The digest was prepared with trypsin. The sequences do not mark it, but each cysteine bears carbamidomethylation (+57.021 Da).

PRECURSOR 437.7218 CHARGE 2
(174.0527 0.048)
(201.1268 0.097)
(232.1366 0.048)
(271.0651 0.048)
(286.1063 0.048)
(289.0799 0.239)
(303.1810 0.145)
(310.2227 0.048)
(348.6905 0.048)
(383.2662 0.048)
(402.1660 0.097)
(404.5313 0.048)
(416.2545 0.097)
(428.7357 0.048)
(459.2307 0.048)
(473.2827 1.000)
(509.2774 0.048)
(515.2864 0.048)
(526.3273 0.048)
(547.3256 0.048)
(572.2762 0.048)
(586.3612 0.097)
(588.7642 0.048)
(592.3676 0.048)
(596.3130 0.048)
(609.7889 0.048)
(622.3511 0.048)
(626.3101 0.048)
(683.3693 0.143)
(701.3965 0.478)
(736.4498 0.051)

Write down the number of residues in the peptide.
It contains 8 residues.

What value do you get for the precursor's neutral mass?
873.429 Da [(m/z − 1.00728) × 2].

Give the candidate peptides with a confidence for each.
(+42.01)-MDLGLAGR
Est. probability: 0.99

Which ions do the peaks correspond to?
174.0527: b1, 232.1366: y2, 271.0651: b2-H2O, 289.0799: b2, 303.1810: y3, 402.1660: b3, 416.2545: y4, 428.7357: p-H2O++, 473.2827: y5, 572.2762: b5, 586.3612: y6, 683.3693: y7-H2O, 701.3965: y7

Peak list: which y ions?
y2, y3, y4, y5, y6 and y7.

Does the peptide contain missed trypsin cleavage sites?
No.